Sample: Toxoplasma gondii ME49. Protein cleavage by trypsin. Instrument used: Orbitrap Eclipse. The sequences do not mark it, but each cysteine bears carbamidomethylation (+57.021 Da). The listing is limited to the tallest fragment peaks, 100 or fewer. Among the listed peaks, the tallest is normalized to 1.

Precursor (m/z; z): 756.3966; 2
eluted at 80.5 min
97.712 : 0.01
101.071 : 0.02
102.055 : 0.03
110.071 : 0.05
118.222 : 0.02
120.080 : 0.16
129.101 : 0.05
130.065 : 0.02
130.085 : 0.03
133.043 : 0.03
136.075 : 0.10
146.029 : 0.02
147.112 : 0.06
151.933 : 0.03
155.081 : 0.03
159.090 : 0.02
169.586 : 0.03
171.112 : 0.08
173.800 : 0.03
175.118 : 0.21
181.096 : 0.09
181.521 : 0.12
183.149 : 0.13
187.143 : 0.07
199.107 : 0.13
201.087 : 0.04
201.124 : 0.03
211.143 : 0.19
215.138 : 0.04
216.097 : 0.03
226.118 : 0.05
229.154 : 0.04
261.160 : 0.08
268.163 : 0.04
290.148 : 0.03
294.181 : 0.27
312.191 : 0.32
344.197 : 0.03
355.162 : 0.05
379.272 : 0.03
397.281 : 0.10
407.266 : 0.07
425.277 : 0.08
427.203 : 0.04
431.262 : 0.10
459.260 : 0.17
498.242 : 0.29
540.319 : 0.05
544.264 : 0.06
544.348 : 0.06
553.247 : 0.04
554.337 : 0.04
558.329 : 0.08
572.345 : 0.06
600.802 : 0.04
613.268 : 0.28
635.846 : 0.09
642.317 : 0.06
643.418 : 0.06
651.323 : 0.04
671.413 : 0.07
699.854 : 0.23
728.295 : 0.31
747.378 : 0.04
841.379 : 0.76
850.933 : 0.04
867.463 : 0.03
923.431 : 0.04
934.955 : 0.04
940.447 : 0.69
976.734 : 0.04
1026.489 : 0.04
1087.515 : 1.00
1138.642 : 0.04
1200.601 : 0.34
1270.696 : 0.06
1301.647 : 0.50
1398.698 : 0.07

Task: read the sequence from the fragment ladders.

From precursor m/z 756.3966 and charge 2+, the neutral mass comes to 1510.779 Da.

y series (read from the C-terminus; start 19.018, water plus a proton):
y1 175.118: +156.100 = R
y2 290.148: +115.030 = D
y3 427.203: +137.055 = H
y4 498.242: +71.039 = A
y5 613.268: +115.026 = D
y6 728.295: +115.027 = D
y7 841.379: +113.084 = L/I
y8 940.447: +99.068 = V
y9 1087.515: +147.068 = F
y10 1200.601: +113.086 = L/I
y11 1301.647: +101.046 = T
y12 1398.698: +97.051 = P
Final y -> MH+: 113.09 = L/I

The b ions, taken from the N-terminus, build up from a proton (1.007):
b2 211.143: +210.136 = a mass that would fit L/I + P
b3 312.191: +101.048 = T
b4 425.277: +113.086 = L/I
b5 572.345: +147.068 = F
b6 671.413: +99.068 = V

The peptide that matches is LPTLFVLDDAHDR, with a calculated mass of 1510.778 Da. Telling L from I takes more than these masses.

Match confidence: firm, 99%
Peak assignments: 110.071: immonium H, 120.080: immonium F, 171.112: internal-PT-28, 175.118: y1, 181.096: internal-PT-18, 183.149: a2, 187.143: internal-TL-28, 199.107: internal-PT, 211.143: b2, 215.138: internal-TL, 261.160: internal-LF, 290.148: y2, 294.181: b3-18, 312.191: b3, 397.281: a4, 407.266: b4-18, 425.277: b4, 427.203: y3, 459.260: internal-PTLF, 498.242: y4, 544.264: y9^2, 544.348: a5, 554.337: b5-18, 558.329: internal-PTLFV, 572.345: b5, 600.802: y10^2, 613.268: y5, 642.317: y11-18^2, 643.418: a6, 651.323: y11^2, 671.413: b6, 699.854: y12^2, 728.295: y6, 841.379: y7, 940.447: y8, 1087.515: y9, 1200.601: y10, 1301.647: y11, 1398.698: y12